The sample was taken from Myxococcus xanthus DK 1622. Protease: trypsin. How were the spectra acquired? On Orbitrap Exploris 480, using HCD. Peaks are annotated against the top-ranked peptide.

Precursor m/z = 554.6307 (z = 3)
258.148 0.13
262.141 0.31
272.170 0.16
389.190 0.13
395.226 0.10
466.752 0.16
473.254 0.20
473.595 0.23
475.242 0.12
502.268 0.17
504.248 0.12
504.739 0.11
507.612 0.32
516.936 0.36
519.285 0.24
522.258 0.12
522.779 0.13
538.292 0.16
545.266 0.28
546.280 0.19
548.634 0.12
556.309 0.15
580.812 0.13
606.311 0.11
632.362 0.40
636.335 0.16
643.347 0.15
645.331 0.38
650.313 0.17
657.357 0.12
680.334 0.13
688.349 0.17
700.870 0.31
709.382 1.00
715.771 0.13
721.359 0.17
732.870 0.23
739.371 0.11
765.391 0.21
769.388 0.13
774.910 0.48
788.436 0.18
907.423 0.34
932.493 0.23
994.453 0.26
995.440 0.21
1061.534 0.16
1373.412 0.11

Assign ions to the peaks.
262.141 [y2] | 466.752 [y9(2+)] | 473.254 [y13(3+)] | 502.268 [b4] | 516.936 [y14(3+)] | 519.285 [y4] | 548.634 [precursor-H2O(3+)] | 580.812 [y11(2+)] | 632.362 [y5] | 636.335 [y12-H2O(2+)] | 645.331 [y12(2+)] | 700.870 [b13(2+)] | 709.382 [y13(2+)] | 769.388 [b7-H2O] | 774.910 [y14(2+)] | 788.436 [y7] | 932.493 [y9] | 1061.534 [y10]

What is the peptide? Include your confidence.
IMKEVEGSGVIKEDK (99%)